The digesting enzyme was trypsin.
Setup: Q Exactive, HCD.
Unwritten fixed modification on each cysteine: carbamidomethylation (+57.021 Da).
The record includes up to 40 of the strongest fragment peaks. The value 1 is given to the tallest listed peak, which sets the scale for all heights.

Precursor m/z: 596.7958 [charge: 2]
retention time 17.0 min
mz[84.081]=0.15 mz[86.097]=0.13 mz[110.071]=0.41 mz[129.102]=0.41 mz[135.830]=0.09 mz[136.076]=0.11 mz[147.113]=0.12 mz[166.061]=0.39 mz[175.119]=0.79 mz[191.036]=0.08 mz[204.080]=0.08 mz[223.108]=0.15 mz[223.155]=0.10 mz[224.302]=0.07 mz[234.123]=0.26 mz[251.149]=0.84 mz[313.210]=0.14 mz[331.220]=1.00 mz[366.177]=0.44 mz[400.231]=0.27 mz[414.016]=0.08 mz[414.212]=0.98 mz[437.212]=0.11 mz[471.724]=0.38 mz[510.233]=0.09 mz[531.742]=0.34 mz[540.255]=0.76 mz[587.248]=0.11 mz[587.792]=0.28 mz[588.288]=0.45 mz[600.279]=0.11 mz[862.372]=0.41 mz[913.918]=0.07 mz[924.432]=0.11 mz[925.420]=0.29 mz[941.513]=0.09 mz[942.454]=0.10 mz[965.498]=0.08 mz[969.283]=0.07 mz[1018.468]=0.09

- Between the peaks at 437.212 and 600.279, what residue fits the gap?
  The distance between the peaks is 163.067, which fits the residue mass of tyrosine (Y), 163.063.

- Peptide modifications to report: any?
  No, none.

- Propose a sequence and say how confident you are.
  IHDAYFDRR - high, 99%

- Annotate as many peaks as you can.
  86.097 L/I immonium | 110.071 H immonium | 136.076 Y immonium | 175.119 y1 | 223.155 a2 | 251.149 b2 | 313.210 y2-H2O | 331.220 y2 | 366.177 b3 | 414.212 y6++ | 437.212 b4 | 471.724 y7++ | 531.742 y8-NH3++ | 540.255 y8++ | 587.792 parent-H2O++ | 588.288 parent-NH3++ | 600.279 b5 | 862.372 b7 | 924.432 y7-H2O | 925.420 y7-NH3 | 1018.468 b8

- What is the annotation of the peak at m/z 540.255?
  m/z 540.255: y8++, the last 8 residues (HDAYFDRR), charge 2+.

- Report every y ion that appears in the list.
  y1, y2, y6, y7 and y8.